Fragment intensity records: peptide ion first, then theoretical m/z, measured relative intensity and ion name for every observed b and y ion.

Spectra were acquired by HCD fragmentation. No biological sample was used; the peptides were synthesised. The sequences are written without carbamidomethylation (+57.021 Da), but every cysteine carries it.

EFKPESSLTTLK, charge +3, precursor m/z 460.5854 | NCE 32
975.54[9] = y9
878.48[3] = y8
805.37[2] = b7
749.44[14] = y7
662.41[25] = y6
631.31[2] = b5
575.38[33] = y5
552.32[7] = y10(2+)
488.27[5] = y9(2+)
462.29[100] = y4
361.24[27] = y3
288.19[3] = y5(2+)
260.20[28] = y2
231.65[3] = y4(2+)
147.11[22] = y1

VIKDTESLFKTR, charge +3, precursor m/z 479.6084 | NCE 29
1096.56[11] = y9
981.54[9] = y8
886.49[1] = b8
880.49[4] = y7
773.40[3] = b7
751.45[11] = y6
669.37[14] = y11(2+)
664.41[5] = y5
612.83[100] = y10(2+)
551.33[21] = y4
548.79[29] = y9(2+)
491.27[7] = y8(2+)
440.75[2] = y7(2+)
404.26[11] = y3
376.23[7] = y6(2+)
332.71[2] = y5(2+)
276.17[13] = y2
213.16[8] = b2
175.12[5] = y1

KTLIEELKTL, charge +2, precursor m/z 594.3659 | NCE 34
1059.63[16] = y9
958.58[19] = y8
955.58[26] = b8
845.50[23] = y7
827.49[61] = b7
732.41[26] = y6
714.40[42] = b6
603.37[10] = y5
585.36[42] = b5
528.82[29] = b9(2+)
478.29[3] = b8(2+)
474.33[19] = y4
456.32[26] = b4
361.24[52] = y3
343.23[26] = b3
233.15[100] = y2
230.15[29] = b2
132.10[35] = y1

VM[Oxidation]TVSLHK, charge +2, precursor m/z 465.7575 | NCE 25
831.44[14] = y7
784.40[4] = b7
684.40[100] = y6
647.34[1] = b6
583.36[18] = y5
484.29[17] = y4
447.23[2] = b4
416.22[35] = y7(2+)
397.26[3] = y3
392.70[3] = b7(2+)
348.16[10] = b3
342.71[1] = y6(2+)
284.17[10] = y2
247.11[30] = b2
147.11[11] = y1